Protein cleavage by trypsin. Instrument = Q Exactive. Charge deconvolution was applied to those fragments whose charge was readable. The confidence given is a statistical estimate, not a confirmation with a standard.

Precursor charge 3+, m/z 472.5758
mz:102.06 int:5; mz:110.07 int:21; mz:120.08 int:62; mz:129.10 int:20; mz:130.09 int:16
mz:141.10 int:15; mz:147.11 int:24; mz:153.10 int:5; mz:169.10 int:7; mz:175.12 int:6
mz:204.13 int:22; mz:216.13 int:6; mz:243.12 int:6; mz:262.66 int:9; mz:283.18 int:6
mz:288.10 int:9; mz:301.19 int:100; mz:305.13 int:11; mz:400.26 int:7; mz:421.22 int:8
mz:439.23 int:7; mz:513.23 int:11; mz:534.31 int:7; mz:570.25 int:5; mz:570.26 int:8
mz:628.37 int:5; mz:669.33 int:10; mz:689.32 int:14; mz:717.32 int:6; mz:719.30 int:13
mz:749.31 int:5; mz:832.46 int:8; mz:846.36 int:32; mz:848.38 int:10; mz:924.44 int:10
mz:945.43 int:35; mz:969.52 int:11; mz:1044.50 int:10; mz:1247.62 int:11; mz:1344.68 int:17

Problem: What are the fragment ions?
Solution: 147.11 y1 +K, 204.13 y2 +G, 301.19 y3 +P, 400.26 y4 +V, 628.37 y6 +EV, 832.46 y8 +GF, 969.52 y9 +H, 1247.62 y11 +MF, 1344.68 y12 +P, 169.10 b2 +AP, 129.10 y1-18, 130.09 y1-17, 283.18 y3-18, 141.10 a2, 513.23 int PMFH, 570.25 int PMFHG, 102.06 imm E, 110.07 imm H, 120.08 imm F

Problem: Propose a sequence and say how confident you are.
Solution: APMFHGFEVVPGK
ID confidence: near certain, 99%
Other candidates: none

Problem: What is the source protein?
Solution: Nucleolar RNA-binding protein, putative (Tb08.12O16.300, Q57YF7), residues 2 to 14.

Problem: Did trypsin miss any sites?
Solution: Missed sites: 0.

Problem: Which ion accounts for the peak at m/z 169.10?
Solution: Ion b2 is the peak at m/z 169.10: the first 2 residues (AP), charge 1+.